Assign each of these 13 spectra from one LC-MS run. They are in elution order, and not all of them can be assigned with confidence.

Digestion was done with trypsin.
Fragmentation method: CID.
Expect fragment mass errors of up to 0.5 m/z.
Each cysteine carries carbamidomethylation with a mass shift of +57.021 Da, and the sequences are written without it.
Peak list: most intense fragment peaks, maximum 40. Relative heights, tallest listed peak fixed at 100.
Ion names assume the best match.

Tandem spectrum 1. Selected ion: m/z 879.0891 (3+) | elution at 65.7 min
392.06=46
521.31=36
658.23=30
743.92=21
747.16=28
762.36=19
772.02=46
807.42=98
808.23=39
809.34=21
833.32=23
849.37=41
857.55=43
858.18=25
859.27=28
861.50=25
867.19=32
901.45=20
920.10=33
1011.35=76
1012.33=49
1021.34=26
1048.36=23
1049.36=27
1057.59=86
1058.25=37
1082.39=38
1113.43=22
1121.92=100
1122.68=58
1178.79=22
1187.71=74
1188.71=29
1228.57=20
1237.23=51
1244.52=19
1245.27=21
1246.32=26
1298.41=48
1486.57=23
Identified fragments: y(3) +MNK = 392.06, y(4) +E = 521.31, y(6) +QI = 762.36, y(7) +A = 833.32, y(8) +S = 920.10, y(9) +T = 1021.34, y(19)^2 = 1011.35, b(10) = 1228.57, b(14)^2 = 772.02, b(15)^2 +A = 807.42, b(16)^2 +T = 857.55, b(17)^2 +S = 901.45, b(20)^2 +AQI = 1057.59, b(21)^2 +E = 1121.92, b(22)^2 +M = 1187.71, b(9)-NH3 = 1082.39, b(20)-H2O^2 = 1048.36, b(21)-NH3^2 or b(21)-H2O^2 = 1113.43, b(22)-H2O^2 or b(22)-NH3^2 = 1178.79
Candidate: ELEEISERLEEAGGATSAQIEMNK with an M+1 precursor (prob. 40%)
Precursor neutral mass: 2634.245 Da (M+1 peak)

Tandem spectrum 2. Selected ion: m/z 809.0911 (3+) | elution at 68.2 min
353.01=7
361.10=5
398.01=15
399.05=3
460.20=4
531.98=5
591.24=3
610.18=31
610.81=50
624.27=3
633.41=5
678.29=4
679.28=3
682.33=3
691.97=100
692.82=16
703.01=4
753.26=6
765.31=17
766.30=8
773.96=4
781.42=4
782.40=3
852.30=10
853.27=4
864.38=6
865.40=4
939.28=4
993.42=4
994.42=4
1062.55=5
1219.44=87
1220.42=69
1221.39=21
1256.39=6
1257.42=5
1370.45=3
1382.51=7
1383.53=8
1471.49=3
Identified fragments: nothing assigned
Candidate: unknown
Precursor neutral mass: 2424.251 Da

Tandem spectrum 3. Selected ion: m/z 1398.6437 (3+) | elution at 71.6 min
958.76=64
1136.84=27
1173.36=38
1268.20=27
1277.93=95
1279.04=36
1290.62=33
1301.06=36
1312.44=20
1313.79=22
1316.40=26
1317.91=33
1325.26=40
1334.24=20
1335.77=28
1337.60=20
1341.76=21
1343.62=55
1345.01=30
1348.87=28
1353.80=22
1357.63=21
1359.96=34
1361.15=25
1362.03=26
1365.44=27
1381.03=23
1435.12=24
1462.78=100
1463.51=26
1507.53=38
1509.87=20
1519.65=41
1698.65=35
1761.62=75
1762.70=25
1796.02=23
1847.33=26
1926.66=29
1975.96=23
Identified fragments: y(19)^2 = 1136.84, y(22)^2 +PLA = 1277.93, y(26)^2 = 1462.78, y(27)^2 +L = 1519.65, y(35)^2 = 1926.66, y(36)^2 +V = 1975.96, y(36)^3 = 1317.91, b(25)^2 = 1316.40, b(26)^2 +E = 1381.03, b(28)^2 or b(15) = 1509.87
Candidate: IQVDESPSADLLGSPEPLATQQPQEEEEHCASSMPWAK with an M+2 precursor (prob. 45%); IQVDESPSADLLGSPEPLATQQPQ(+0.98)EEEEHCASSMPWAK with an M+1 precursor (prob. 5%)
Precursor neutral mass: 4192.909 Da (M+2 peak)

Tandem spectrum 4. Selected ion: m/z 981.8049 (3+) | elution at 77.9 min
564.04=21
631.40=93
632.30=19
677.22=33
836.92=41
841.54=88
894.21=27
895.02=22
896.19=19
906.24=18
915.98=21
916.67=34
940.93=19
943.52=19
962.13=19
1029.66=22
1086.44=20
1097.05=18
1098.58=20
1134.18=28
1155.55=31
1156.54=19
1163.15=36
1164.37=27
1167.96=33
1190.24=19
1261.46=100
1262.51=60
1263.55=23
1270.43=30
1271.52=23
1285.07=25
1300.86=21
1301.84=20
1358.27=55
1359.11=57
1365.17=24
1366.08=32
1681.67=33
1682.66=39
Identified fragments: y(6) = 564.04, y(7) +L = 677.22, y(13) = 1261.46, y(13)^2 = 631.40, y(17)^2 = 836.92, y(18)^2 +D = 894.21, y(20)^2 +NR = 1029.66, y(21)^2 +L = 1086.44, y(22)^2 +Y = 1167.96, y(24)^2 +SF = 1285.07, y(25)^2 +F = 1358.27, y(26)^3 +I = 943.52, b(9) = 1155.55, b(10) +D = 1270.43, b(14) = 1681.67, b(14)^2 = 841.54, b(21)^2 = 1190.24, b(9) 13C = 1156.54, y(13) 13C = 1262.51, b(10) 13C = 1271.52, b(14) 13C = 1682.66
Candidate: NIFSFYLNRDPEGQPGGELMLGGTDSK with an M+1 precursor (prob. 80%); NIFSFYLN(+0.98)RDPEGQPGGELMLGGTDSK (prob. 5%)
Precursor neutral mass: 2942.393 Da (M+1 peak)

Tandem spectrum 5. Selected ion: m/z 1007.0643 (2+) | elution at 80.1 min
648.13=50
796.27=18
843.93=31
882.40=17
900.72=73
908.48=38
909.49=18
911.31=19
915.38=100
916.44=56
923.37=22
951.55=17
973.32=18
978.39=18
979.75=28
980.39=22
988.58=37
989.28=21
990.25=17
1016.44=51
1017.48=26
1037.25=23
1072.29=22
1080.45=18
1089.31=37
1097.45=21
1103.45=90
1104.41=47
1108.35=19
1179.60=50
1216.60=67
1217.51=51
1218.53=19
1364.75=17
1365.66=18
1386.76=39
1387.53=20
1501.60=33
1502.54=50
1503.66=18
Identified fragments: y(5) = 648.13, y(8) +PAV = 915.38, y(9) +T = 1016.44, y(10) +S = 1103.45, y(11) +L = 1216.60, y(13) +GI = 1386.76, y(14) +N(+0.98) = 1501.60, y(16)^2 +GQ = 843.93, b(8) = 796.27, b(11) +LST = 1097.45, b(14) +PAV = 1364.75, b(10)-H2O = 978.39, b(11)-NH3 = 1080.45, y(8) 13C = 916.44, y(9) 13C = 1017.48, y(10) 13C = 1104.41, y(11) 13C = 1217.51, b(14) 13C = 1365.66
Candidate: LVIGQN(+0.98)GILSTPAVSCIIR with an M+1 precursor (prob. 90%)
Cleavages seen: 8 of 18
Precursor neutral mass: 2012.114 Da (M+1 peak)

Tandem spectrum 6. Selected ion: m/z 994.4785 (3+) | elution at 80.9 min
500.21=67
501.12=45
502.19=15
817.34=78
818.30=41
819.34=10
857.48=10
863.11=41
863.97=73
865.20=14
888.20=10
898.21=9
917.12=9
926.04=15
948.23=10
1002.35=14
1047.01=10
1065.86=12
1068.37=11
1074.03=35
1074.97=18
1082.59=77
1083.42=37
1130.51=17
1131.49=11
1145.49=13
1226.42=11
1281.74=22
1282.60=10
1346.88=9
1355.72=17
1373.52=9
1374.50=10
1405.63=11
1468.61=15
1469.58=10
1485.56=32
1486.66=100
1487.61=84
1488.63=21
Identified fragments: y(7) = 817.34, y(8) +A = 888.20, y(9) +N = 1002.35, y(10) +Q = 1130.51, b(9) = 1068.37, b(15)^2 = 926.04, b(17)^2 +QN = 1047.01, b(18)^2 +A = 1082.59, b(22)^2 = 1281.74, y(7) 13C = 818.30, y(10) 13C = 1131.49
Candidate: VDHFVQWGVDNYNYLQNAPPGFFPR with an M+1 precursor (prob. 85%)
Cleavages seen: 6 of 24
Precursor neutral mass: 2980.414 Da (M+1 peak)

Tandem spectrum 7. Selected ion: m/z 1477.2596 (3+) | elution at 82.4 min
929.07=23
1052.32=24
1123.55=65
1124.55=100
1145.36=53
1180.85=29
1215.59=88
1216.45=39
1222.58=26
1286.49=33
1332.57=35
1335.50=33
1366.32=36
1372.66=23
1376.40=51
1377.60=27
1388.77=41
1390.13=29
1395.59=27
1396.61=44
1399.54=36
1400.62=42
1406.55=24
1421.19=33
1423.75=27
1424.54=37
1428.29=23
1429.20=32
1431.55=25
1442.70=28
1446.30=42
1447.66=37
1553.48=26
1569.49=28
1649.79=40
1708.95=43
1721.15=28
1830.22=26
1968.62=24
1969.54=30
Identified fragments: nothing assigned
Candidate: unidentified
Precursor neutral mass: 4428.757 Da

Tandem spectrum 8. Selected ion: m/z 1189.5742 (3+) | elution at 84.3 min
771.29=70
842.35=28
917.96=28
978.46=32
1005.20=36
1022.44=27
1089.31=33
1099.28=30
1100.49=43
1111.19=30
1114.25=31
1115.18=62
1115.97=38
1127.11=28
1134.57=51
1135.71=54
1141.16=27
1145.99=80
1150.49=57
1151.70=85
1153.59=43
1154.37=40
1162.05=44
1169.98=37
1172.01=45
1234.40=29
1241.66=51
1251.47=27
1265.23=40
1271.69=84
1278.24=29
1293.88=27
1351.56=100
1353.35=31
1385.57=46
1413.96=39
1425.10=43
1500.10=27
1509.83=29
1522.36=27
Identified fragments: y(7) = 771.29, y(8) +A = 842.35, y(9) +Y = 1005.20, y(13) = 1351.56, y(21)^2 = 1151.70, b(11) = 1265.23, b(19)-H2O^2 = 1099.28
Candidate: M(+15.99)FILDKVEGDTCSLNEFSITGSTYAPIGEVQ(+0.98)K (prob. 50%)
Precursor neutral mass: 3565.701 Da

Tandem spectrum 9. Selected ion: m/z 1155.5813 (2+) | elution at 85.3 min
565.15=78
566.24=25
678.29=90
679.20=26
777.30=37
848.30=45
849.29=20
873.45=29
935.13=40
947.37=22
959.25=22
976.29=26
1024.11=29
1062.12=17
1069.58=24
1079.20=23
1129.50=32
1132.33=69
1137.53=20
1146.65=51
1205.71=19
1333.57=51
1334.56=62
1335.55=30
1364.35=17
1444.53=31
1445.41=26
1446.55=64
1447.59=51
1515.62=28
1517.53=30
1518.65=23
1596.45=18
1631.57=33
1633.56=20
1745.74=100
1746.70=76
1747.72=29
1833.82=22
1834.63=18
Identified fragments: y(5) = 565.15, y(6) +I = 678.29, y(7) +V = 777.30, y(8) +A = 848.30, y(9) +V = 947.37, y(12) +EEQ = 1333.57, y(13) +I = 1446.55, y(14) +A = 1517.53, y(16) +PM = 1745.74, y(16)^2 = 873.45, b(9) = 976.29, b(15) = 1631.57, b(9)-NH3 = 959.25, y(5) 13C = 566.24, y(6) 13C = 679.20, y(8) 13C = 849.29, y(13) 13C = 1447.59, y(14) 13C = 1518.65, y(16) 13C = 1746.70
Candidate: QGQYSPMAIEEQVAVIYAGVR with an M+1 precursor (prob. 50%); QGQYSPMAIEEQ(+0.98)VAVIYAGVR (prob. 40%)
Precursor neutral mass: 2309.148 Da (M+1 peak)

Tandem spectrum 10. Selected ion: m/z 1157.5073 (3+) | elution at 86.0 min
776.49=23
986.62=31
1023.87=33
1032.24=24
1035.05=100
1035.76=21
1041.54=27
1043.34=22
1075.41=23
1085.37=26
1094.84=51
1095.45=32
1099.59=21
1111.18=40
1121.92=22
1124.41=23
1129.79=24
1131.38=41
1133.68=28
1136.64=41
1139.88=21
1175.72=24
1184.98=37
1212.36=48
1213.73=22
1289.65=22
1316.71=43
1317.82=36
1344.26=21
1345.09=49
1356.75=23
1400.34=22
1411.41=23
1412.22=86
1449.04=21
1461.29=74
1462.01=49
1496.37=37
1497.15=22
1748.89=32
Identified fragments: y(13)^2 = 776.49, y(18)^2 = 1075.41, y(19)^2 +A = 1111.18, y(20)^2 +E = 1175.72, y(24)^2 = 1411.41, y(25)^2 +V = 1461.29, y(28)^3 +YQA = 1095.45, y(29)^3 +D = 1133.68, b(24)-H2O^2 = 1344.26, b(27)^2 or y(26)^2 = 1496.37
Candidate: ADYQAVDDEIEANIEEIDANEEDIDDGFRR with an M+1 precursor (prob. 45%); ADYQ(+0.98)AVDDEIEANIEEIDANEEDIDDGFRR (prob. 5%)
Precursor neutral mass: 3469.500 Da (M+1 peak)

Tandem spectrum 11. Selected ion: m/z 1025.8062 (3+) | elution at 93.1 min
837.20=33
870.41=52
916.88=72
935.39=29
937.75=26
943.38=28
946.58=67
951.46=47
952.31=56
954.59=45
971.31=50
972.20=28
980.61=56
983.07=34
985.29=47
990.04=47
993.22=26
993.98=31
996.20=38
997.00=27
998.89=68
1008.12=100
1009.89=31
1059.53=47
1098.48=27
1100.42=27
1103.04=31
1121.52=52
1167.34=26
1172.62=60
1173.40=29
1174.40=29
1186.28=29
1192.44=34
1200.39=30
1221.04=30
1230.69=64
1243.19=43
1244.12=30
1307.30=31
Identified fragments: y(7) = 870.41, y(10) +GCI = 1200.39, y(16)^2 = 916.88, y(17)^2 +A = 952.31, y(20)^2 +ALL = 1100.42, b(9) = 1059.53, b(10) +L = 1172.62, b(15)^2 = 837.20, b(17)^2 +SN(+0.98) = 937.75, b(20)^2 +GCI = 1103.04
Candidate: MKEEEVEALLAGQEDSN(+0.98)GCINYEAFVK with an M+1 precursor (prob. 65%)
Precursor neutral mass: 3074.397 Da (M+1 peak)

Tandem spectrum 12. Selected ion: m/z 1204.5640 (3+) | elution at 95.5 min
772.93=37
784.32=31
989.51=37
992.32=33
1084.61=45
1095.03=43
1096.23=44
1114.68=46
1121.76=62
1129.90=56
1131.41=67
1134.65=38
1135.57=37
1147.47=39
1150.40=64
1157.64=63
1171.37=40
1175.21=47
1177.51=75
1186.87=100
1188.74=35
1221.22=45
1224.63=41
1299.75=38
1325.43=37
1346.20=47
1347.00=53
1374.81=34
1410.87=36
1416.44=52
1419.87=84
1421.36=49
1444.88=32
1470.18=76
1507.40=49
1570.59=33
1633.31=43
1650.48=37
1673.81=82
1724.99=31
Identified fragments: y(8) = 992.32, y(14) = 1724.99, y(22)^2 = 1346.20, y(23)^2 +F = 1419.87, y(28)^3 = 1095.03, b(14) = 1416.44
Candidate: AGAEGSSNVFSM(+15.99)FDQTQIQEFKEAFTVIDQNR with an M+1 precursor (prob. 35%)
Precursor neutral mass: 3610.670 Da (M+1 peak)

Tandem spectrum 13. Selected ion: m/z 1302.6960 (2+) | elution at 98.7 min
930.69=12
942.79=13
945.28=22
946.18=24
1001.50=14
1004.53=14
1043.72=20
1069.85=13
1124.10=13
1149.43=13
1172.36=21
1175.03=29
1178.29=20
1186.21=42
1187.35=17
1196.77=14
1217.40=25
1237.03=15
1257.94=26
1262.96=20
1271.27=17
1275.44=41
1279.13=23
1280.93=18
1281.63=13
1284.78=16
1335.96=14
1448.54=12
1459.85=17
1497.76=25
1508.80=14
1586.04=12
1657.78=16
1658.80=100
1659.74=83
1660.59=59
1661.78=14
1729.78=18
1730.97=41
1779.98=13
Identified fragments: nothing assigned
Candidate: unknown
Precursor neutral mass: 2603.377 Da